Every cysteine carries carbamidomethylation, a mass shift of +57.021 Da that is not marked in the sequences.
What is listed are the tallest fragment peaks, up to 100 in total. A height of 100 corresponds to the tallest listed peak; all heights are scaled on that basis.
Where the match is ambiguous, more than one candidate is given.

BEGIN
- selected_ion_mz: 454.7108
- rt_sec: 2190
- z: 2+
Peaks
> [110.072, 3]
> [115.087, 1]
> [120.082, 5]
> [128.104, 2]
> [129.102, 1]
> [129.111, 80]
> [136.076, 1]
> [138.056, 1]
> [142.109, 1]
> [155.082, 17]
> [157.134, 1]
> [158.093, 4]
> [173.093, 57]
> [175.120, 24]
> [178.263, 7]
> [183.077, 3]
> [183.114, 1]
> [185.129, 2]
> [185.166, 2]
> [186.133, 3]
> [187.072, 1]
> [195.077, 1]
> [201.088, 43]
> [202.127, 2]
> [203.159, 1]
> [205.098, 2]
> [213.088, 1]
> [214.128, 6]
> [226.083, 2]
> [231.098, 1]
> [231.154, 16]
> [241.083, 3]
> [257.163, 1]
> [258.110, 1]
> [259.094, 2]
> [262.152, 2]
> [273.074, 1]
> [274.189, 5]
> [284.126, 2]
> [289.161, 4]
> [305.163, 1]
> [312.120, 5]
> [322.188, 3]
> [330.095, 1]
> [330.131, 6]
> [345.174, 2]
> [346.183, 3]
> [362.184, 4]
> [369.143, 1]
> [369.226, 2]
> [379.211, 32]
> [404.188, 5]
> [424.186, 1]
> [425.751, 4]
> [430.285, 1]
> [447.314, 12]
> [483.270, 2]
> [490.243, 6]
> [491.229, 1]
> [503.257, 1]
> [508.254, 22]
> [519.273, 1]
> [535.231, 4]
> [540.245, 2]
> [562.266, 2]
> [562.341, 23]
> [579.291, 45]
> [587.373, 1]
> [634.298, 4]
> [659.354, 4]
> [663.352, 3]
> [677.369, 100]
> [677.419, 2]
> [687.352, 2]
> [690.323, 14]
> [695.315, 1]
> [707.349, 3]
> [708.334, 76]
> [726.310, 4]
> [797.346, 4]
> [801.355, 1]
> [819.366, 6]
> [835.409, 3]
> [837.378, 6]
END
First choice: AEQ(deam)AEGFR, 0.99
Modifications: deamidation on Q3 | Calculated monoisotopic mass: 907.4036 Da | Matched intensity: 51% | Bond coverage: 7 of 7 | Protein match: Fe-S cofactor nitrogenase synthesis protein (RHE_PD00220, Q79BF4) | Location: 19-26 | Protein's organism: Rhizobium etli
Fragment annotation: 175.120 (y1); 322.188 (y2); 379.211 (y3); 508.254 (y4); 579.291 (y5); 708.334 (y6); 837.378 (y7); 201.088 (b2); 330.131 (b3); 158.093 (y1-NH3); 305.163 (y2-NH3); 362.184 (y3-NH3); 490.243 (y4-H2O); 491.229 (y4-NH3); 562.266 (y5-NH3); 690.323 (y6-H2O); 819.366 (y7-H2O); 183.077 (b2-H2O); 312.120 (b3-H2O); 173.093 (a2); 187.072 (internal EG); 205.098 (internal GF); 231.098 (internal EQ(deam)-CO); 241.083 (internal EQ(deam)-H2O); 258.110 (internal AEG); 259.094 (internal EQ(deam)); 120.082 (imm(F))

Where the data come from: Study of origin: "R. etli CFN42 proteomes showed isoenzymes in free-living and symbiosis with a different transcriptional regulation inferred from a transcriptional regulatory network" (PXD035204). Origin (species): Rhizobium etli CFN 42. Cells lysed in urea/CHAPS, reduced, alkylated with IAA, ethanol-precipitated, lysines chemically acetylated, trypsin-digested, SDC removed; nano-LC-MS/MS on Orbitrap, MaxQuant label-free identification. Conditions of this sample: strain: CFN42; material: bacteroids from root nodules; setting: symbiosis with Phaseolus vulgaris; time: 18 days post-inoculation. Proteins were digested with trypsin. Instrument: LTQ; fragmentation: HCD.